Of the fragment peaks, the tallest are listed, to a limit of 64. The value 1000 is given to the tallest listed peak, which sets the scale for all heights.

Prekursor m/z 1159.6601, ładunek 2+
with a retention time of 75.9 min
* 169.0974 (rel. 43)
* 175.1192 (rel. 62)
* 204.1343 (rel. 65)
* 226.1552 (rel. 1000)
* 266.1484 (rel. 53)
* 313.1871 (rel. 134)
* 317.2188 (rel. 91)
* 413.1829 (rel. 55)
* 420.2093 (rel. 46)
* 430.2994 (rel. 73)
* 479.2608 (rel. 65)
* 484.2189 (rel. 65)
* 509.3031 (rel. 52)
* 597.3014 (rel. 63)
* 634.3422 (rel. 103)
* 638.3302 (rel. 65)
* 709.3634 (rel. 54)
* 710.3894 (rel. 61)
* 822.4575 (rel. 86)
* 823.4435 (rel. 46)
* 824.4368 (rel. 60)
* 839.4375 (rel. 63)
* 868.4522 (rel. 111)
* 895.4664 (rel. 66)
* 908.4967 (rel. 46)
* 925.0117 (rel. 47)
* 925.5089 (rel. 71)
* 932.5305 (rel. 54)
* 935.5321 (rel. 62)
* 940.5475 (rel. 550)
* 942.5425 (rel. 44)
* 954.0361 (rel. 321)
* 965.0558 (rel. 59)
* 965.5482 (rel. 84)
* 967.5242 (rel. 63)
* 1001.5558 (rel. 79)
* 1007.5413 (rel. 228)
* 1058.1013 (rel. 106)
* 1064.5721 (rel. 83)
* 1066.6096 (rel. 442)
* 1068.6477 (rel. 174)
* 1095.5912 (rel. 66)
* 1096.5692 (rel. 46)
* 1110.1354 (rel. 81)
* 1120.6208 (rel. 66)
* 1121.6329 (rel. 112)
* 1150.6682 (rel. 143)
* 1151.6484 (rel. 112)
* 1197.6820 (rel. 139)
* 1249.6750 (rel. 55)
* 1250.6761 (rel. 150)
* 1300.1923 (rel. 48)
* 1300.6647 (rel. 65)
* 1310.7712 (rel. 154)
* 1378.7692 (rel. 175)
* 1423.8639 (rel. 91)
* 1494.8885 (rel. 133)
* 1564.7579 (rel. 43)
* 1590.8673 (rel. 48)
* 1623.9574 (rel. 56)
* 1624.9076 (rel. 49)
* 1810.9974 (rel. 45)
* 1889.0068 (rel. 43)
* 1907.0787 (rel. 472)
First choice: VSPKPWEALLEKPGGGLEILGK [99%]
Modified residues: none | Precursor error: +0.5 ppm | Explained intensity: 72% | Bonds covered: 14 of 21 | Species: Ectocarpus siliculosus | Order not fixed by the main ion series: P3-K4, P13-E18, G21-K22
What each peak is:
* 169.0974 (rel. 43) "b2-H2O+"
* 175.1192 (rel. 62) "?"
* 204.1343 (rel. 65) "y2+"
* 226.1552 (rel. 1000) "internal-PK"
* 266.1484 (rel. 53) "b3-H2O+"
* 313.1871 (rel. 134) "internal-SPK"
* 317.2188 (rel. 91) "y3+"
* 413.1829 (rel. 55) "internal-PWE"
* 420.2093 (rel. 46) "?"
* 430.2994 (rel. 73) "y4+"
* 479.2608 (rel. 65) "?"
* 484.2189 (rel. 65) "internal-PWEA"
* 509.3031 (rel. 52) "b5+"
* 597.3014 (rel. 63) "internal-PWEAL"
* 634.3422 (rel. 103) "?"
* 638.3302 (rel. 65) "internal-PKPWE"
* 709.3634 (rel. 54) "internal-PKPWEA"
* 710.3894 (rel. 61) "internal-PWEALL"
* 822.4575 (rel. 86) "?"
* 823.4435 (rel. 46) "?"
* 824.4368 (rel. 60) "b7+"
* 839.4375 (rel. 63) "?"
* 868.4522 (rel. 111) "?"
* 895.4664 (rel. 66) "b8+"
* 908.4967 (rel. 46) "?"
* 925.0117 (rel. 47) "?"
* 925.5089 (rel. 71) "?"
* 932.5305 (rel. 54) "?"
* 935.5321 (rel. 62) "?"
* 940.5475 (rel. 550) "y10+"
* 942.5425 (rel. 44) "?"
* 954.0361 (rel. 321) "y18++"
* 965.0558 (rel. 59) "?"
* 965.5482 (rel. 84) "?"
* 967.5242 (rel. 63) "?"
* 1001.5558 (rel. 79) "b19++"
* 1007.5413 (rel. 228) "?"
* 1058.1013 (rel. 106) "b20++"
* 1064.5721 (rel. 83) "?"
* 1066.6096 (rel. 442) "y20++"
* 1068.6477 (rel. 174) "y11+"
* 1095.5912 (rel. 66) "?"
* 1096.5692 (rel. 46) "?"
* 1110.1354 (rel. 81) "y21++"
* 1120.6208 (rel. 66) "?"
* 1121.6329 (rel. 112) "b10+"
* 1150.6682 (rel. 143) "p-H2O++"
* 1151.6484 (rel. 112) "?"
* 1197.6820 (rel. 139) "y12+"
* 1249.6750 (rel. 55) "?"
* 1250.6761 (rel. 150) "b11+"
* 1300.1923 (rel. 48) "?"
* 1300.6647 (rel. 65) "?"
* 1310.7712 (rel. 154) "y13+"
* 1378.7692 (rel. 175) "b12+"
* 1423.8639 (rel. 91) "y14+"
* 1494.8885 (rel. 133) "y15+"
* 1564.7579 (rel. 43) "?"
* 1590.8673 (rel. 48) "?"
* 1623.9574 (rel. 56) "y16+"
* 1624.9076 (rel. 49) "?"
* 1810.9974 (rel. 45) "?"
* 1889.0068 (rel. 43) "b18+"
* 1907.0787 (rel. 472) "y18+"

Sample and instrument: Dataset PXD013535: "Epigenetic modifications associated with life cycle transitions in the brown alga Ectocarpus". Organism(s): Ectocarpus siliculosus. Histones acid-extracted from isolated nuclei, TCA-precipitated, separated on 14% SDS-PAGE; bands excised and digested with trypsin/LysC (or chymotrypsin, ArgC, elastase); nanoLC-MS/MS on Q Exactive HF-X or TripleTOF 6600, Mascot search. enzyme=trypsin. For these measurements the instrument was Q Exactive HF-X and fragmentation was done by HCD.